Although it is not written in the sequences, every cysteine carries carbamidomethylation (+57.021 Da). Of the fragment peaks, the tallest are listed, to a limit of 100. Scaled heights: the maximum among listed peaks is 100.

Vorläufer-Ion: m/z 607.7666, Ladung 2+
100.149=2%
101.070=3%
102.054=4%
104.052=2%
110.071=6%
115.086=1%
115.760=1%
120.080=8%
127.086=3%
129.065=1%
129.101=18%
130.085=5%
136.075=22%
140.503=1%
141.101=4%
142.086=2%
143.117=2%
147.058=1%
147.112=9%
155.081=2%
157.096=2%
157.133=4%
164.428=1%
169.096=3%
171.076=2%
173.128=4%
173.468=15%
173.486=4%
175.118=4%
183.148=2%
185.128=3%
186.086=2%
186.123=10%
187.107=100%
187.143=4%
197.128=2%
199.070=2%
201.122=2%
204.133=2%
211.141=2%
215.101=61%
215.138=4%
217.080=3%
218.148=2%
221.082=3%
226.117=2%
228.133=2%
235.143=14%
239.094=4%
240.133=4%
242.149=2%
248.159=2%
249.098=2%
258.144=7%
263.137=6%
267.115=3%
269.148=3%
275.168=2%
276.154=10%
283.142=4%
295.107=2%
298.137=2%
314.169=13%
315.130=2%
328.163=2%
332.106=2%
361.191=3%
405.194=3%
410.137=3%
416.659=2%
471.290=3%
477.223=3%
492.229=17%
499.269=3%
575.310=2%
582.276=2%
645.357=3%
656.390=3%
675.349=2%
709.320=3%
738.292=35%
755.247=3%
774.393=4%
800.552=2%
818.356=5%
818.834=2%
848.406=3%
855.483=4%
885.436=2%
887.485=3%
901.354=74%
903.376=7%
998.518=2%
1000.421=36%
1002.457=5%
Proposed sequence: DVVYMDSEEK
Estimated confidence: 0.99
Modifications: none
Formula: C51H79N11O21S
Precursor error: +1.1 ppm
Bond coverage: 7 of 9
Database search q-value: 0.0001
Neutral mass: 1213.519 Da
Interpreted peaks: [(102.054, "immonium E"), (104.052, "immonium M"), (129.101, "y1-H2O"), (130.085, "y1-NH3"), (136.075, "immonium Y"), (147.112, "y1"), (187.107, "a2"), (199.070, "int. SE-H2O"), (215.101, "b2"), (217.080, "int. SE"), (235.143, "int. VY-CO"), (258.144, "y2-H2O"), (263.137, "int. VY"), (267.115, "int. YM-CO"), (276.154, "y2"), (295.107, "int. YM"), (314.169, "b3"), (332.106, "int. DSE"), (405.194, "y3"), (410.137, "int. YMD"), (492.229, "y4"), (738.292, "y6"), (901.354, "y7"), (1000.421, "y8")]

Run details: Taxon: Labeo rohita. The sample: material: intestine tissue; treatment: vehicle (PBS injection); time: 48 hours post infection. The proteins had been digested by trypsin. Measured on Orbitrap Fusion (HCD).